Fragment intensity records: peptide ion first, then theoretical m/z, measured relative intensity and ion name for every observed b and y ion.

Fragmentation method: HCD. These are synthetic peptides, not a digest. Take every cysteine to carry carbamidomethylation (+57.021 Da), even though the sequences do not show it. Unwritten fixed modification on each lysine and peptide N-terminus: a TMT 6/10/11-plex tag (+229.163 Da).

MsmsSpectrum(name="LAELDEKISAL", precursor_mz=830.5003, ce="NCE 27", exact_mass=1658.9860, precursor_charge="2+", peaks=[
    (343.254, 250, "b1"),
    (414.291, 180, "b2"),
    (543.334, 200, "b3"),
    (629.376, 290, "b7^2"),
    (656.418, 80, "b4"),
    (685.918, 999, "b8^2"),
    (729.434, 649, "b9^2"),
    (760.513, 140, "y5"),
    (764.953, 979, "b10^2"),
    (771.445, 599, "b5"),
    (889.556, 380, "y6"),
    (900.488, 110, "b6"),
    (1004.583, 90, "y7"),
    (1117.667, 200, "y8"),
    (1246.709, 80, "y9"),
    (1317.746, 310, "y10")
])

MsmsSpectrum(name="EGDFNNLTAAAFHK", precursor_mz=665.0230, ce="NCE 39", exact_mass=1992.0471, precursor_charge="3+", peaks=[
    (257.171, 539, "y2^2"),
    (330.705, 170, "y3^2"),
    (359.213, 110, "b1"),
    (366.224, 110, "y4^2"),
    (376.276, 999, "y1"),
    (401.742, 110, "y5^2"),
    (416.234, 50, "b2"),
    (513.335, 749, "y2"),
    (531.261, 749, "b3"),
    (660.403, 440, "y3"),
    (678.330, 340, "b4"),
    (731.440, 310, "y4"),
    (792.373, 639, "b5"),
    (802.477, 320, "y5"),
    (873.514, 300, "y6"),
    (906.415, 909, "b6"),
    (974.562, 230, "y7"),
    (1019.500, 170, "b7"),
    (1120.547, 80, "b8"),
    (1191.584, 80, "b9")
])

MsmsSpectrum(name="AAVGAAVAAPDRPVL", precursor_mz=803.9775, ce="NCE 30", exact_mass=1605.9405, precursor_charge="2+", peaks=[
    (231.170, 40, "y2"),
    (301.207, 539, "b1"),
    (328.223, 120, "y3"),
    (372.244, 739, "b2"),
    (471.313, 699, "b3"),
    (484.324, 879, "y4"),
    (528.334, 260, "b4"),
    (599.371, 330, "b5"),
    (640.370, 999, "b12^2"),
    (670.409, 500, "b6"),
    (688.896, 40, "b13^2"),
    (696.404, 310, "y6"),
    (738.430, 280, "b14^2"),
    (767.441, 240, "y7"),
    (769.477, 450, "b7"),
    (838.478, 320, "y8"),
    (840.514, 549, "b8"),
    (911.551, 579, "b9"),
    (937.547, 170, "y9"),
    (1008.584, 280, "y10"),
    (1079.621, 140, "y11"),
    (1123.631, 260, "b11"),
    (1136.642, 769, "y12"),
    (1235.711, 320, "y13"),
    (1306.748, 340, "y14")
])

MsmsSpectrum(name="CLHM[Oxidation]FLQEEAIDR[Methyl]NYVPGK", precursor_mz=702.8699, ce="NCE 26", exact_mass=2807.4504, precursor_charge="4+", peaks=[
    (265.679, 509, "y3^2"),
    (315.213, 30, "y4^2"),
    (320.676, 50, "b3^2"),
    (376.276, 40, "y1"),
    (394.193, 120, "b4^2"),
    (433.297, 30, "y2"),
    (467.727, 220, "b5^2"),
    (524.269, 250, "b6^2"),
    (530.350, 999, "y3"),
    (588.299, 140, "b7^2"),
    (596.338, 30, "y8^2"),
    (629.418, 40, "y4"),
    (634.985, 30, "b13^3"),
    (640.344, 90, "b3"),
    (652.820, 80, "b8^2"),
    (672.999, 110, "b14^3"),
    (688.398, 160, "y10^2"),
    (717.341, 80, "b9^2"),
    (727.354, 380, "b15^3"),
    (752.920, 130, "y11^2"),
    (760.377, 689, "b16^3"),
    (817.441, 220, "y12^2"),
    (881.470, 250, "y13^2"),
    (938.012, 80, "y14^2"),
    (1011.547, 40, "y15^2"),
    (1090.527, 70, "b15^2"),
    (1140.061, 170, "b16^2")
])

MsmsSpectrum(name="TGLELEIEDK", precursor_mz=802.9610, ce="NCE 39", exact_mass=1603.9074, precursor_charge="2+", peaks=[
    (331.218, 260, "b1"),
    (376.276, 999, "y1"),
    (388.239, 240, "b2"),
    (491.303, 250, "y2"),
    (501.323, 260, "b3"),
    (620.345, 200, "y3"),
    (630.366, 569, "b4"),
    (733.429, 210, "y4"),
    (743.450, 230, "b5"),
    (862.472, 120, "y5"),
    (872.493, 450, "b6"),
    (975.556, 160, "y6"),
    (985.577, 130, "b7"),
    (1104.599, 50, "y7"),
    (1114.619, 130, "b8"),
    (1229.646, 180, "b9"),
    (1274.704, 100, "y9")
])

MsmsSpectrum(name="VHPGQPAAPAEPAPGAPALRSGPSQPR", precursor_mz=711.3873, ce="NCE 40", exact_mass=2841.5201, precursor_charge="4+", peaks=[
    (175.119, 30, "y1"),
    (233.652, 20, "b2^2"),
    (272.172, 60, "y2"),
    (282.179, 30, "b3^2"),
    (310.690, 130, "b4^2"),
    (329.239, 220, "b1"),
    (374.719, 619, "b5^2"),
    (423.245, 110, "b6^2"),
    (458.764, 170, "b7^2"),
    (464.257, 40, "y14^3"),
    (466.298, 699, "b2"),
    (494.282, 80, "b8^2"),
    (563.350, 10, "b3"),
    (583.325, 130, "y11^2"),
    (584.315, 30, "y5"),
    (618.844, 30, "y12^2"),
    (620.372, 140, "b4"),
    (641.337, 50, "y6"),
    (647.355, 110, "y13^2"),
    (695.881, 450, "y14^2"),
    (728.369, 70, "y7"),
    (731.400, 120, "y15^2"),
    (748.430, 320, "b5"),
    (779.926, 999, "y16^2"),
    (844.447, 100, "y17^2"),
    (879.966, 110, "y18^2"),
    (916.520, 80, "b7"),
    (928.492, 500, "y19^2"),
    (964.011, 90, "y20^2"),
    (987.557, 90, "b8"),
    (999.529, 30, "y21^2"),
    (1048.056, 80, "y22^2"),
    (1165.644, 20, "y11"),
    (1284.690, 10, "b11"),
    (1390.755, 20, "y14")
])

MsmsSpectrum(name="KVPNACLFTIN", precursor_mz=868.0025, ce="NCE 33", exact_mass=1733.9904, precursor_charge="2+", peaks=[
    (133.061, 30, "y1"),
    (246.145, 50, "y2"),
    (347.193, 20, "y3"),
    (484.818, 91, "b5^2"),
    (494.261, 20, "y4"),
    (564.834, 726, "b6^2"),
    (587.428, 151, "b1"),
    (621.376, 999, "b7^2"),
    (686.497, 182, "b2"),
    (694.910, 858, "b8^2"),
    (745.434, 747, "b9^2"),
    (801.976, 61, "b10^2"),
    (897.592, 30, "b4"),
    (968.629, 40, "b5"),
    (1128.660, 61, "b6"),
    (1241.744, 61, "b7"),
    (1388.812, 30, "b8"),
    (1489.860, 10, "b9")
])

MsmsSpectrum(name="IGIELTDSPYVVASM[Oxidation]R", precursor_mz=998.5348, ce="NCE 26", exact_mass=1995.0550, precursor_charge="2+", peaks=[
    (343.254, 285, "b1"),
    (513.360, 285, "b3"),
    (642.402, 285, "b4"),
    (755.486, 143, "b5"),
    (971.561, 999, "b7"),
    (1025.508, 714, "y9"),
    (1058.593, 143, "b8")
])

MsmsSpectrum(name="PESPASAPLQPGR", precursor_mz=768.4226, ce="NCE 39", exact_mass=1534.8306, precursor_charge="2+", peaks=[
    (175.119, 440, "y1"),
    (232.140, 40, "y2"),
    (327.223, 40, "b1"),
    (329.193, 769, "y3"),
    (456.266, 999, "b2"),
    (497.277, 20, "y10^2"),
    (543.298, 559, "b3"),
    (570.336, 30, "y5"),
    (640.350, 20, "b4"),
    (667.389, 320, "y6"),
    (711.387, 170, "b5"),
    (738.426, 130, "y7"),
    (798.419, 360, "b6"),
    (825.458, 110, "y8"),
    (869.457, 569, "b7"),
    (896.495, 70, "y9"),
    (966.509, 50, "b8"),
    (993.548, 509, "y10"),
    (1079.593, 130, "b9"),
    (1080.580, 400, "y11"),
    (1207.652, 120, "b10"),
    (1209.622, 80, "y12")
])

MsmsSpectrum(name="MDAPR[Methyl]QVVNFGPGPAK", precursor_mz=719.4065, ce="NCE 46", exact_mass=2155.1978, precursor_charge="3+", peaks=[
    (272.686, 150, "y3^2"),
    (349.724, 40, "y5^2"),
    (361.211, 200, "b1"),
    (376.276, 589, "y1"),
    (378.234, 50, "y6^2"),
    (407.726, 130, "b5^2"),
    (447.313, 240, "y2"),
    (471.755, 60, "b6^2"),
    (476.238, 999, "b2"),
    (521.289, 60, "b7^2"),
    (544.366, 360, "y3"),
    (547.275, 609, "b3"),
    (570.823, 40, "b8^2"),
    (601.387, 370, "y4"),
    (627.845, 90, "b9^2"),
    (644.328, 70, "b4"),
    (698.440, 240, "y5"),
    (701.379, 30, "b10^2"),
    (729.890, 60, "b11^2"),
    (755.461, 140, "y6"),
    (778.416, 10, "b12^2"),
    (814.444, 20, "b5"),
    (840.991, 10, "y14^2"),
    (898.504, 70, "y15^2"),
    (902.530, 40, "y7"),
    (1016.573, 20, "y8"),
    (1254.683, 20, "b9"),
    (1458.772, 20, "b11")
])